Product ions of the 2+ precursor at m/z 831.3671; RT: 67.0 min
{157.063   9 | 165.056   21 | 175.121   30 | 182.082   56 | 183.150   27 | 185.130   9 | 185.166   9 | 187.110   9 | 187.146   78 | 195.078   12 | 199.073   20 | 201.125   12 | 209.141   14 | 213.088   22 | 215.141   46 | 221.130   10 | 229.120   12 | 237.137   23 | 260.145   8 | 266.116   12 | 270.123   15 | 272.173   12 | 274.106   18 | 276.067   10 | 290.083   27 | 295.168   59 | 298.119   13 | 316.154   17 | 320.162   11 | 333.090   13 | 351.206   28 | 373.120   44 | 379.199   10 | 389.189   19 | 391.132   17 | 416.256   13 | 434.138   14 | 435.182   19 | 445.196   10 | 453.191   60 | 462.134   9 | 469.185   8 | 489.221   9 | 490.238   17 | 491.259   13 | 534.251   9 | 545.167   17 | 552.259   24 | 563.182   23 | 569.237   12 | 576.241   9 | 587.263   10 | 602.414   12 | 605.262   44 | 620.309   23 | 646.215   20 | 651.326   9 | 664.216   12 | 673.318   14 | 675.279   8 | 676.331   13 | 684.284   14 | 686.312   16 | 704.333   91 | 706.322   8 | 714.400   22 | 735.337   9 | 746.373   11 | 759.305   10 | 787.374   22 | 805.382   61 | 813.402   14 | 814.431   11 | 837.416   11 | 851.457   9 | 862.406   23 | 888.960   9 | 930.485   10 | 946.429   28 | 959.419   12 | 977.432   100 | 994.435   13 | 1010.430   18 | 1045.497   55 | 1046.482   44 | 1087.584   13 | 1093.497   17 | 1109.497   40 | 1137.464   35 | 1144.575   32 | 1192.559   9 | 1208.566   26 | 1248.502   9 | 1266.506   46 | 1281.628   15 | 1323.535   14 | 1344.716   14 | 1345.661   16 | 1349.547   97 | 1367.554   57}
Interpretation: KMETDVTGDC(cam)ETLY, fairly confident
Mods: carbamidomethylation on C10
Molecular formula: C68H108N16O28S2
Monoisotopic mass: 1660.6960 Da
Explained intensity: 42%
Precursor neutral mass: 1660.720 Da
Peptide ends: one end was not made by the enzyme
Assignments: {"182.082": "y1", "260.145": "b2", "274.106": "int TGD", "295.168": "y2", "316.154": "int TDV", "333.090": "int GDC(cam)", "373.120": "int C(cam)ET-H2O", "389.189": "b3", "391.132": "int C(cam)ET", "434.138": "int TGDC(cam)", "445.196": "int ETDV", "462.134": "int GDC(cam)E", "489.221": "b9 2+", "490.238": "b4", "569.237": "b10 2+", "605.262": "b5", "675.279": "b12-H2O 2+", "684.284": "b12 2+", "704.333": "b6", "787.374": "b7-H2O", "805.382": "b7", "862.406": "b8", "959.419": "b9-H2O", "977.432": "b9", "1137.464": "b10", "1248.502": "b11-H2O", "1266.506": "b11", "1349.547": "b12-H2O", "1367.554": "b12"}

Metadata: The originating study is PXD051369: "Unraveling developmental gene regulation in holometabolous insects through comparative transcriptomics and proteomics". Sampled organism(s): Bombyx mori. Enzyme used for proteolysis: trypsin. Instrument: Orbitrap Exploris 480 (fragmentation by HCD).